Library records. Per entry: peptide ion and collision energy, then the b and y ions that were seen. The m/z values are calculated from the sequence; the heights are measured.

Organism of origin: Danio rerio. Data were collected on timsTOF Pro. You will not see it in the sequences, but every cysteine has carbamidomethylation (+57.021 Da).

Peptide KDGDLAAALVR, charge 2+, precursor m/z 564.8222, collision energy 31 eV
m/z: 244.129 | RelativeIntensity: 69 | ann: b(2),
m/z: 274.187 | RelativeIntensity: 74 | ann: y(2),
m/z: 301.151 | RelativeIntensity: 34 | ann: b(3),
m/z: 416.178 | RelativeIntensity: 57 | ann: b(4),
m/z: 458.309 | RelativeIntensity: 61 | ann: y(4),
m/z: 529.262 | RelativeIntensity: 34 | ann: b(5),
m/z: 529.346 | RelativeIntensity: 57 | ann: y(5),
m/z: 600.299 | RelativeIntensity: 13 | ann: b(6),
m/z: 600.383 | RelativeIntensity: 70 | ann: y(6),
m/z: 671.336 | RelativeIntensity: 36 | ann: b(7),
m/z: 713.467 | RelativeIntensity: 99 | ann: y(7),
m/z: 742.373 | RelativeIntensity: 100 | ann: b(8),
m/z: 828.494 | RelativeIntensity: 33 | ann: y(8),
m/z: 855.457 | RelativeIntensity: 44 | ann: b(9),
m/z: 885.515 | RelativeIntensity: 91 | ann: y(9),
m/z: 954.525 | RelativeIntensity: 47 | ann: b(10),
m/z: 1000.542 | RelativeIntensity: 100 | ann: y(10)

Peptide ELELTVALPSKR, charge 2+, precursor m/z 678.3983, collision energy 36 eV
m/z: 243.134 | RelativeIntensity: 30 | ann: b(2),
m/z: 303.214 | RelativeIntensity: 18 | ann: y(2),
m/z: 372.177 | RelativeIntensity: 13 | ann: b(3),
m/z: 390.246 | RelativeIntensity: 11 | ann: y(3),
m/z: 485.261 | RelativeIntensity: 22 | ann: b(4),
m/z: 487.299 | RelativeIntensity: 83 | ann: y(4),
m/z: 586.308 | RelativeIntensity: 18 | ann: b(5),
m/z: 600.383 | RelativeIntensity: 54 | ann: y(5),
m/z: 671.420 | RelativeIntensity: 97 | ann: y(6),
m/z: 685.377 | RelativeIntensity: 31 | ann: b(6),
m/z: 756.414 | RelativeIntensity: 4 | ann: b(7),
m/z: 770.488 | RelativeIntensity: 63 | ann: y(7),
m/z: 869.498 | RelativeIntensity: 7 | ann: b(8),
m/z: 871.536 | RelativeIntensity: 100 | ann: y(8),
m/z: 984.620 | RelativeIntensity: 24 | ann: y(9),
m/z: 1113.663 | RelativeIntensity: 13 | ann: y(10)

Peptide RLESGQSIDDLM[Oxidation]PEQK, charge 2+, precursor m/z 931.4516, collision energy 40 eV
m/z: 501.267 | RelativeIntensity: 69 | ann: y(4),
m/z: 543.289 | RelativeIntensity: 77 | ann: b(5),
m/z: 648.302 | RelativeIntensity: 67 | ann: y(5),
m/z: 761.386 | RelativeIntensity: 17 | ann: y(6),
m/z: 871.463 | RelativeIntensity: 63 | ann: b(8),
m/z: 876.413 | RelativeIntensity: 100 | ann: y(7),
m/z: 1101.517 | RelativeIntensity: 69 | ann: b(10),
m/z: 1104.524 | RelativeIntensity: 17 | ann: y(9),
m/z: 1361.637 | RelativeIntensity: 38 | ann: b(12)

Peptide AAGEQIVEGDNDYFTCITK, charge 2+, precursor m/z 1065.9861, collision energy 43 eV
m/z: 248.160 | RelativeIntensity: 74 | ann: y(2),
m/z: 329.146 | RelativeIntensity: 56 | ann: b(4),
m/z: 457.204 | RelativeIntensity: 79 | ann: b(5),
m/z: 521.275 | RelativeIntensity: 15 | ann: y(4),
m/z: 570.288 | RelativeIntensity: 100 | ann: b(6),
m/z: 622.323 | RelativeIntensity: 61 | ann: y(5),
m/z: 669.357 | RelativeIntensity: 87 | ann: b(7),
m/z: 769.391 | RelativeIntensity: 54 | ann: y(6),
m/z: 798.399 | RelativeIntensity: 31 | ann: b(8),
m/z: 855.421 | RelativeIntensity: 21 | ann: b(9),
m/z: 932.455 | RelativeIntensity: 61 | ann: y(7),
m/z: 970.448 | RelativeIntensity: 15 | ann: b(10),
m/z: 1161.525 | RelativeIntensity: 30 | ann: y(9),
m/z: 1199.517 | RelativeIntensity: 18 | ann: b(12),
m/z: 1333.573 | RelativeIntensity: 41 | ann: y(11),
m/z: 1362.581 | RelativeIntensity: 18 | ann: b(13),
m/z: 1462.615 | RelativeIntensity: 49 | ann: y(12),
m/z: 1561.684 | RelativeIntensity: 34 | ann: y(13)

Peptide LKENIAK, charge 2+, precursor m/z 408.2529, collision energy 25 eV
m/z: 218.150 | RelativeIntensity: 23 | ann: y(2),
m/z: 242.186 | RelativeIntensity: 13 | ann: b(2),
m/z: 331.234 | RelativeIntensity: 10 | ann: y(3),
m/z: 371.229 | RelativeIntensity: 17 | ann: b(3),
m/z: 445.277 | RelativeIntensity: 34 | ann: y(4),
m/z: 485.272 | RelativeIntensity: 49 | ann: b(4),
m/z: 574.320 | RelativeIntensity: 100 | ann: y(5),
m/z: 598.356 | RelativeIntensity: 13 | ann: b(5),
m/z: 669.393 | RelativeIntensity: 3 | ann: b(6),
m/z: 702.414 | RelativeIntensity: 48 | ann: y(6)

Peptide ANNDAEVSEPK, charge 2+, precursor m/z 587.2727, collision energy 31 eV
m/z: 244.166 | RelativeIntensity: 20 | ann: y(2),
m/z: 300.130 | RelativeIntensity: 6 | ann: b(3),
m/z: 373.208 | RelativeIntensity: 11 | ann: y(3),
m/z: 415.157 | RelativeIntensity: 7 | ann: b(4),
m/z: 460.240 | RelativeIntensity: 81 | ann: y(4),
m/z: 486.194 | RelativeIntensity: 12 | ann: b(5),
m/z: 559.309 | RelativeIntensity: 58 | ann: y(5),
m/z: 615.237 | RelativeIntensity: 16 | ann: b(6),
m/z: 688.351 | RelativeIntensity: 100 | ann: y(6),
m/z: 759.388 | RelativeIntensity: 95 | ann: y(7),
m/z: 801.337 | RelativeIntensity: 6 | ann: b(8),
m/z: 874.415 | RelativeIntensity: 35 | ann: y(8),
m/z: 988.458 | RelativeIntensity: 52 | ann: y(9),
m/z: 1102.501 | RelativeIntensity: 3 | ann: y(10)

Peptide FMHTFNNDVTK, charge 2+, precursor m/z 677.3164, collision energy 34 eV
m/z: 248.160 | RelativeIntensity: 28 | ann: y(2),
m/z: 347.229 | RelativeIntensity: 12 | ann: y(3),
m/z: 416.175 | RelativeIntensity: 100 | ann: b(3),
m/z: 462.256 | RelativeIntensity: 19 | ann: y(4),
m/z: 517.223 | RelativeIntensity: 34 | ann: b(4),
m/z: 576.299 | RelativeIntensity: 20 | ann: y(5),
m/z: 664.291 | RelativeIntensity: 23 | ann: b(5),
m/z: 690.342 | RelativeIntensity: 6 | ann: y(6),
m/z: 778.334 | RelativeIntensity: 17 | ann: b(6),
m/z: 837.410 | RelativeIntensity: 32 | ann: y(7),
m/z: 938.458 | RelativeIntensity: 20 | ann: y(8),
m/z: 1007.404 | RelativeIntensity: 6 | ann: b(8),
m/z: 1075.517 | RelativeIntensity: 24 | ann: y(9),
m/z: 1106.472 | RelativeIntensity: 33 | ann: b(9),
m/z: 1206.557 | RelativeIntensity: 8 | ann: y(10)

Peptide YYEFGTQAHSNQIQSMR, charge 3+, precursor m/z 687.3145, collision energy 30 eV
m/z: 327.134 | RelativeIntensity: 62 | ann: b(2),
m/z: 393.191 | RelativeIntensity: 72 | ann: y(3),
m/z: 456.177 | RelativeIntensity: 43 | ann: b(3),
m/z: 521.250 | RelativeIntensity: 41 | ann: y(4),
m/z: 549.238 | RelativeIntensity: 84 | ann: b(9)^2+,
m/z: 550.767 | RelativeIntensity: 95 | ann: y(9)^2+,
m/z: 586.285 | RelativeIntensity: 100 | ann: y(10)^2+,
m/z: 634.334 | RelativeIntensity: 36 | ann: y(5),
m/z: 660.266 | RelativeIntensity: 69 | ann: b(5),
m/z: 700.839 | RelativeIntensity: 90 | ann: y(12)^2+,
m/z: 729.349 | RelativeIntensity: 66 | ann: y(13)^2+,
m/z: 802.884 | RelativeIntensity: 69 | ann: y(14)^2+,
m/z: 867.405 | RelativeIntensity: 52 | ann: y(15)^2+,
m/z: 876.436 | RelativeIntensity: 47 | ann: y(7),
m/z: 963.468 | RelativeIntensity: 66 | ann: y(8)

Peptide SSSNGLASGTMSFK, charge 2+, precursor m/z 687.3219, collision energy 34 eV
m/z: 262.103 | RelativeIntensity: 17 | ann: b(3),
m/z: 294.181 | RelativeIntensity: 15 | ann: y(2),
m/z: 376.146 | RelativeIntensity: 8 | ann: b(4),
m/z: 381.213 | RelativeIntensity: 25 | ann: y(3),
m/z: 433.168 | RelativeIntensity: 22 | ann: b(5),
m/z: 512.254 | RelativeIntensity: 22 | ann: y(4),
m/z: 546.252 | RelativeIntensity: 19 | ann: b(6),
m/z: 613.301 | RelativeIntensity: 23 | ann: y(5),
m/z: 617.289 | RelativeIntensity: 11 | ann: b(7),
m/z: 670.323 | RelativeIntensity: 44 | ann: y(6),
m/z: 704.321 | RelativeIntensity: 8 | ann: b(8),
m/z: 757.355 | RelativeIntensity: 49 | ann: y(7),
m/z: 828.392 | RelativeIntensity: 100 | ann: y(8),
m/z: 862.390 | RelativeIntensity: 9 | ann: b(10),
m/z: 941.476 | RelativeIntensity: 8 | ann: y(9),
m/z: 993.431 | RelativeIntensity: 9 | ann: b(11),
m/z: 998.498 | RelativeIntensity: 15 | ann: y(10),
m/z: 1112.541 | RelativeIntensity: 14 | ann: y(11),
m/z: 1199.573 | RelativeIntensity: 13 | ann: y(12)

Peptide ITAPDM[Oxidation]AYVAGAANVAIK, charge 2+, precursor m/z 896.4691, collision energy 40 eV
m/z: 260.197 | RelativeIntensity: 37 | ann: y(2),
m/z: 286.176 | RelativeIntensity: 29 | ann: b(3),
m/z: 331.234 | RelativeIntensity: 100 | ann: y(3),
m/z: 383.229 | RelativeIntensity: 26 | ann: b(4),
m/z: 430.302 | RelativeIntensity: 24 | ann: y(4),
m/z: 498.256 | RelativeIntensity: 14 | ann: b(5),
m/z: 544.345 | RelativeIntensity: 33 | ann: y(5),
m/z: 615.382 | RelativeIntensity: 46 | ann: y(6),
m/z: 645.291 | RelativeIntensity: 25 | ann: b(6),
m/z: 686.420 | RelativeIntensity: 15 | ann: y(7),
m/z: 716.328 | RelativeIntensity: 41 | ann: b(7),
m/z: 743.441 | RelativeIntensity: 59 | ann: y(8),
m/z: 814.478 | RelativeIntensity: 5 | ann: y(9),
m/z: 879.392 | RelativeIntensity: 37 | ann: b(8),
m/z: 913.547 | RelativeIntensity: 13 | ann: y(10),
m/z: 978.460 | RelativeIntensity: 45 | ann: b(9),
m/z: 1049.497 | RelativeIntensity: 37 | ann: b(10),
m/z: 1076.610 | RelativeIntensity: 20 | ann: y(11),
m/z: 1106.519 | RelativeIntensity: 14 | ann: b(11),
m/z: 1147.647 | RelativeIntensity: 32 | ann: y(12),
m/z: 1177.556 | RelativeIntensity: 7 | ann: b(12),
m/z: 1248.593 | RelativeIntensity: 14 | ann: b(13),
m/z: 1362.636 | RelativeIntensity: 5 | ann: b(14),
m/z: 1506.762 | RelativeIntensity: 26 | ann: y(15)

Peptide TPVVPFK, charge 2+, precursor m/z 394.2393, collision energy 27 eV
m/z: 294.181 | RelativeIntensity: 16 | ann: y(2),
m/z: 298.176 | RelativeIntensity: 23 | ann: b(3),
m/z: 391.234 | RelativeIntensity: 100 | ann: y(3),
m/z: 397.245 | RelativeIntensity: 9 | ann: b(4),
m/z: 490.302 | RelativeIntensity: 20 | ann: y(4),
m/z: 589.371 | RelativeIntensity: 18 | ann: y(5),
m/z: 641.366 | RelativeIntensity: 3 | ann: b(6),
m/z: 686.424 | RelativeIntensity: 17 | ann: y(6)

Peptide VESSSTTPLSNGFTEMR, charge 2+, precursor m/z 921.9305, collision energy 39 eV
m/z: 229.118 | RelativeIntensity: 36 | ann: b(2),
m/z: 306.159 | RelativeIntensity: 10 | ann: y(2),
m/z: 316.150 | RelativeIntensity: 40 | ann: b(3),
m/z: 403.182 | RelativeIntensity: 24 | ann: b(4),
m/z: 435.202 | RelativeIntensity: 33 | ann: y(3),
m/z: 490.214 | RelativeIntensity: 40 | ann: b(5),
m/z: 536.250 | RelativeIntensity: 42 | ann: y(4),
m/z: 591.262 | RelativeIntensity: 20 | ann: b(6),
m/z: 683.318 | RelativeIntensity: 27 | ann: y(5),
m/z: 692.310 | RelativeIntensity: 75 | ann: b(7),
m/z: 740.340 | RelativeIntensity: 39 | ann: y(6),
m/z: 854.383 | RelativeIntensity: 39 | ann: y(7),
m/z: 902.447 | RelativeIntensity: 36 | ann: b(9),
m/z: 941.415 | RelativeIntensity: 60 | ann: y(8),
m/z: 989.479 | RelativeIntensity: 19 | ann: b(10),
m/z: 1054.499 | RelativeIntensity: 8 | ann: y(9),
m/z: 1151.551 | RelativeIntensity: 100 | ann: y(10),
m/z: 1160.543 | RelativeIntensity: 35 | ann: b(12),
m/z: 1252.599 | RelativeIntensity: 8 | ann: y(11),
m/z: 1353.647 | RelativeIntensity: 8 | ann: y(12)